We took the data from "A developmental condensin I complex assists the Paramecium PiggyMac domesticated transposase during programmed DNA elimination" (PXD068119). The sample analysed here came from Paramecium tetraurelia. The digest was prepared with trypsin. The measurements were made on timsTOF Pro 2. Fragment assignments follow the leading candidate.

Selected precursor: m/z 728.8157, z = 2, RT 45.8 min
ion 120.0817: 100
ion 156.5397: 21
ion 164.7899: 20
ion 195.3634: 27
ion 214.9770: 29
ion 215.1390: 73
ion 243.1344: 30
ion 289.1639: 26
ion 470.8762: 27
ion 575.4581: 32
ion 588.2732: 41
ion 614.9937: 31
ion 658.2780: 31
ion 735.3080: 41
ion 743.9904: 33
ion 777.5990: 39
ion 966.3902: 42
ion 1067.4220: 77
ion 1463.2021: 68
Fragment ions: y2 at 289.1639; y5 at 588.2732; y6 at 735.3080; y8 at 966.3902; y9 at 1067.4220; b2 at 243.1344; a2 at 215.1390; immonium F at 120.0817
Suggested sequence: EIFTC[Carbamidomethyl]AM[Oxidation]SPDNR, 99%
Mods: carbamidomethylation on C5 and oxidation on M7; Calculated mass: 1455.6123 Da; Explained intensity: 55%; Backbone bonds with an ion: 6 of 11; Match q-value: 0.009; Neutral mass: 1455.617 Da; Stretches of unproven order: E1-I2, C5-A6, S8-D10, N11-R12